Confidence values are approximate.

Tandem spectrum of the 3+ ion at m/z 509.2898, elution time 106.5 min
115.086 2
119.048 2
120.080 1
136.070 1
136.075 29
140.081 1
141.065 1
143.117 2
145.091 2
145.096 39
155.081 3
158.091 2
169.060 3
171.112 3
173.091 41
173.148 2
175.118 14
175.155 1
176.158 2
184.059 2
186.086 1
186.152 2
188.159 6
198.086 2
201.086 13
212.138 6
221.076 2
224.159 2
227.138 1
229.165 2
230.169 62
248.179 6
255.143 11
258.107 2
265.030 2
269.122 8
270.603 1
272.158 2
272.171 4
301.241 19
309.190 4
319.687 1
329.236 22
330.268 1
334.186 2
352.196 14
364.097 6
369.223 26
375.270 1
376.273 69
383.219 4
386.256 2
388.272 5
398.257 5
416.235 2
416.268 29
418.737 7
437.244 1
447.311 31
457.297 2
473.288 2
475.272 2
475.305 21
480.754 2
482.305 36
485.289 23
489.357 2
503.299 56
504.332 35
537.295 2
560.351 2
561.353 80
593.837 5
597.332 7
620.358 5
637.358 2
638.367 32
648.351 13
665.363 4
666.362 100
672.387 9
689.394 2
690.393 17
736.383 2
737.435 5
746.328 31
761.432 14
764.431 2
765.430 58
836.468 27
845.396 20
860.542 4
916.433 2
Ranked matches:
  (tmt)-VSSYVAEGGAK(tmt) 0.99
PTMs: a TMT 6/10/11-plex tag on the N-terminus and a TMT 6/10/11-plex tag on K11
Calculated monoisotopic mass: 1524.8554 Da
Precursor mass error: -5.1 ppm
Explained intensity: 71%
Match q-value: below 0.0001
Residues whose order the peaks leave open: none
Explained peaks:
- 666.362: b4
- 561.353: y4
- 376.273: y1
- 230.169: whole tag
- 765.430: b5
- 503.299: b3
- 173.091: int. AE-28
- 504.332: y3
- 638.367: a4
- 447.311: y2
- 416.268: b2
- 136.075: imm. Y
- 836.468: b6
- 485.289: b3-18
- 329.236: b1
- 475.305: a3
- 301.241: a1
- 690.393: y5
- 761.432: y6
- 201.086: int. AE
- 648.351: b4-18
- 672.387: y5-18
- 737.435: a5
- 398.257: b2-18
- 388.272: a2
- 171.112: int. VA
- 143.117: int. VA-28
- 258.107: int. AEG
- 224.159: y2^2+
- 186.086: int. GGA

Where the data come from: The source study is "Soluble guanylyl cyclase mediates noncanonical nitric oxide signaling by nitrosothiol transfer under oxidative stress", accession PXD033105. Species in the dataset: Mus musculus and Rattus norvegicus. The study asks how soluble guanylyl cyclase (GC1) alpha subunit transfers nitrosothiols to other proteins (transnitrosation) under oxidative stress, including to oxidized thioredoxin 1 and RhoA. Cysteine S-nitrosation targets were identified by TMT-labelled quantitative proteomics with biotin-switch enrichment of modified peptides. The protein sample was treated with trypsin for digestion. Spectra were acquired on Q Exactive HF.